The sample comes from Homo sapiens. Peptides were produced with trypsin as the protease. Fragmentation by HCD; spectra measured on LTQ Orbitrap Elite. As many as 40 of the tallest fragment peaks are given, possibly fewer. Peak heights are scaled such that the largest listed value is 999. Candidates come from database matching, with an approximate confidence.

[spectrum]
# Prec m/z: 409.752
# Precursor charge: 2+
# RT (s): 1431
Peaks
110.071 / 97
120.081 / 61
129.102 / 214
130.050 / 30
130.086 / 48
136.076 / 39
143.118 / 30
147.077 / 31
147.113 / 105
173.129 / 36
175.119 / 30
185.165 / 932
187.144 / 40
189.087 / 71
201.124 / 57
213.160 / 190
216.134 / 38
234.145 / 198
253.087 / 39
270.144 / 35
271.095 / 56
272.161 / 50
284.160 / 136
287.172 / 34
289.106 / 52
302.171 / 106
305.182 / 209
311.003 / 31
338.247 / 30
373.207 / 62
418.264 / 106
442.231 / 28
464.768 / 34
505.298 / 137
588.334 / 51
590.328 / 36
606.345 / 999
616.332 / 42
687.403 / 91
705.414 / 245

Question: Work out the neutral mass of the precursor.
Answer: The value is 817.489 Da, the product of (m/z − 1.00728) and 2.

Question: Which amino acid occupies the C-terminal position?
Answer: Lysine (K).

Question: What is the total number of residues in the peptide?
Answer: It contains 8 residues.

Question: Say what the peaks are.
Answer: 129.102 y1-H2O+ | 130.086 y1-NH3+ | 147.113 y1+ | 185.165 a2+ | 189.087 internal TS | 201.124 y4-NH3++ | 213.160 b2+ | 216.134 y2-H2O+ | 234.145 y2+ | 272.161 internal SLA | 284.160 internal TSL-H2O | 287.172 y3-H2O+ | 302.171 internal TSL | 305.182 y3+ | 373.207 internal TSLA | 418.264 y4+ | 505.298 y5+ | 588.334 y6-H2O+ | 606.345 y6+ | 687.403 y7-H2O+ | 705.414 y7+

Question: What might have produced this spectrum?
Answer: LVTSLASK, probability 99%